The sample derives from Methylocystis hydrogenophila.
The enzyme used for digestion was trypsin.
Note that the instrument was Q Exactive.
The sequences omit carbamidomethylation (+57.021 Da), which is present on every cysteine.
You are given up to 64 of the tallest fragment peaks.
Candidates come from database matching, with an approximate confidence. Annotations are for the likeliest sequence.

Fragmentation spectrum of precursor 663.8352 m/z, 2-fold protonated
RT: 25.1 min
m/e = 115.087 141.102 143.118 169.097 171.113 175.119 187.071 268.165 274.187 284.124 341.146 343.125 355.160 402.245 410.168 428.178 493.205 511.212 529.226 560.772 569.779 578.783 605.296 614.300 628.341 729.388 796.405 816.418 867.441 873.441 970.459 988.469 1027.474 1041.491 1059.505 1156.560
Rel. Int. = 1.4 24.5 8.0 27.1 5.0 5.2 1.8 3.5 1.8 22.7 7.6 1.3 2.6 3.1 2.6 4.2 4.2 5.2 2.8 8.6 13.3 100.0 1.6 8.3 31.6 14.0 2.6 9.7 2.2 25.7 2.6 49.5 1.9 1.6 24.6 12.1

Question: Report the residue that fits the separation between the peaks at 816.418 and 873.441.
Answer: A difference of 57.023 is observed; it matches glycine (G), residue mass 57.021.

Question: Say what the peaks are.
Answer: 175.119 is y1+ +R, 274.187 is y2+ +V, 402.245 is y3+ +Q, 628.341 is y5+ +PE, 729.388 is y6+ +T, 816.418 is y7+ +S, 873.441 is y8+ +G, 988.469 is y9+ +D, 1059.505 is y10+ +A, 1156.560 is y11+ +P, 578.783 is y11++, 614.300 is y12++ +A, 171.113 is b2+ +VA, 268.165 is b3+ +P, 970.459 is y9-H2O+, 1041.491 is y10-H2O+, 569.779 is y11-H2O++, 605.296 is y12-H2O++, 143.118 is a2+, 141.102 is internal AP-CO, 169.097 is internal AP, 187.071 is internal AD, 284.124 is internal PAD, 341.146 is internal PADG, 355.160 is internal PEQ, 428.178 is internal PADGS, 529.226 is internal PADGST

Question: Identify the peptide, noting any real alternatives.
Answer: VAPADGSTPEQVR
Confidence in the match: high

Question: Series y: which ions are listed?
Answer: y1, y2, y3, y5, y6, y7, y8, y9, y10, y11 and y12.